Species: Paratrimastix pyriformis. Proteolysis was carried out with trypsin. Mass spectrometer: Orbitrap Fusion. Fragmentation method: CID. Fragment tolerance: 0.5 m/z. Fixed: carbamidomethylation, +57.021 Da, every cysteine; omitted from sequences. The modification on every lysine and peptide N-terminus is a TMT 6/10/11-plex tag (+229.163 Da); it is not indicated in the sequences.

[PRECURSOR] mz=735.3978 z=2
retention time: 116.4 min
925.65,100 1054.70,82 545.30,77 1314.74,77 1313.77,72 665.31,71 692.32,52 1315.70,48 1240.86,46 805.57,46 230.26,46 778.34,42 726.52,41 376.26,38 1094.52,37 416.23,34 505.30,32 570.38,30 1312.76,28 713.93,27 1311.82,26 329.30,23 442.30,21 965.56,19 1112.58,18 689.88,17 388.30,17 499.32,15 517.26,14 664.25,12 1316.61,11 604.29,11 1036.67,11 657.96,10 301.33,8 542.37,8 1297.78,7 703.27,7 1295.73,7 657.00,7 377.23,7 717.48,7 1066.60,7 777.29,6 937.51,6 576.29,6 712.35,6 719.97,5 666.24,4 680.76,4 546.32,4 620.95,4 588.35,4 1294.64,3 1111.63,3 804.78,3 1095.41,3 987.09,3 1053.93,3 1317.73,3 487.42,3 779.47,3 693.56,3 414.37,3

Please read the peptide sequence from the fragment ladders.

Precursor m/z 735.3978, charge 2+, neutral mass 1468.781 Da.

y series read C-terminus first; origin at water plus a proton (19.018):
y1 376.26: +357.24 = K(+229.16)
y2 505.30: +129.04 = E
y3 665.31: +160.01 = C(+57.02)
y4 778.34: +113.03 = L/I
y5 925.65: +147.31 = F
y6 1054.70: +129.05 = E
Spacing between the final y ion and MH+: 415.09 = W with the terminal +229.16

In the b series, reading runs from the N-terminus and begins at a proton (1.007):
b1 416.23: +415.22 = W with the terminal +229.16
b2 545.30: +129.07 = E
b3 692.32: +147.02 = F
b4 805.57: +113.25 = L/I
b5 965.56: +159.99 = C(+57.02)
b6 1094.52: +128.96 = E
Gap between the last b ion and the whole peptide (MH+, less water): 357.26 = K(+229.16)

Spectrum assigned to WEFLCEK (calc. 1468.779 Da). The steps do not tell L from I, so the letters chosen there are not shown by the ladders.

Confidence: confident, 99%
Ions assigned: 376.26 (y1), 377.23 (y1 isotope), 388.30 (a1), 416.23 (b1), 487.42 (y2-H2O), 505.30 (y2), 517.26 (a2), 545.30 (b2), 546.32 (b2 isotope), 664.25 (a3), 665.31 (y3), 666.24 (y3 isotope), 692.32 (b3), 726.52 (parent-H2O++), 778.34 (y4), 779.47 (y4 isotope), 805.57 (b4), 925.65 (y5), 937.51 (a5), 965.56 (b5), 1054.70 (y6), 1066.60 (a6), 1094.52 (b6), 1095.41 (b6 isotope)